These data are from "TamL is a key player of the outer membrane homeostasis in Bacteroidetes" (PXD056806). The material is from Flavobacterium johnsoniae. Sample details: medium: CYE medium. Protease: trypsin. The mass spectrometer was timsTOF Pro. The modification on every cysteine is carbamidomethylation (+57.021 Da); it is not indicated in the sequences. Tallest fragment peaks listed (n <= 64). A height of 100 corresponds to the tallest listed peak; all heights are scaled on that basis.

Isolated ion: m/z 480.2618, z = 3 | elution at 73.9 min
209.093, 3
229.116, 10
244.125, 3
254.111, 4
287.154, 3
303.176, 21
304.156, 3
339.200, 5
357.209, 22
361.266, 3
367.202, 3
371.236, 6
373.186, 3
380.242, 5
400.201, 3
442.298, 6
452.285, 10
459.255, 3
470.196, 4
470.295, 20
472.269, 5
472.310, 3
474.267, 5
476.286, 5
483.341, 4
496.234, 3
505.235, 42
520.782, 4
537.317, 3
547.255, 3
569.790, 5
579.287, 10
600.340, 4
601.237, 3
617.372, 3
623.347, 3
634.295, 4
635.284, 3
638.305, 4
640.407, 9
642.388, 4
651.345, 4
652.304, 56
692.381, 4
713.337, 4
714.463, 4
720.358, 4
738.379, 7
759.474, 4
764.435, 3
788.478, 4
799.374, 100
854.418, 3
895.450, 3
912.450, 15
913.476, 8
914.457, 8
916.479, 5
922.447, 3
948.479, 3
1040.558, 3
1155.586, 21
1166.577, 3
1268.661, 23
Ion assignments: 229.116 is internal-ID, 303.176 is y2, 400.201 is y3-H2O, 459.255 is b8-NH3 2+, 470.295 is internal-IIDK, 474.267 is p-H2O 3+, 505.235 is y4, 520.782 is y8 2+, 569.790 is y9-NH3 2+, 634.295 is y5-H2O, 635.284 is y5-NH3, 640.407 is b6, 652.304 is y5, 799.374 is y6, 912.450 is y7, 1040.558 is y8, 1155.586 is y9, 1268.661 is y10
Rank 1: GIIDKLFFSDQR (prob. 0.99)
Share of listed intensity explained: 62%
Backbone bonds with an ion: 8 of 11
Protein: DNA-directed RNA polymerase subunit beta (rpoB, A5FIJ3)
Organism: Flavobacterium johnsoniae
Order not fixed by the main ion series: G1-I2, S9-D10, Q11-R12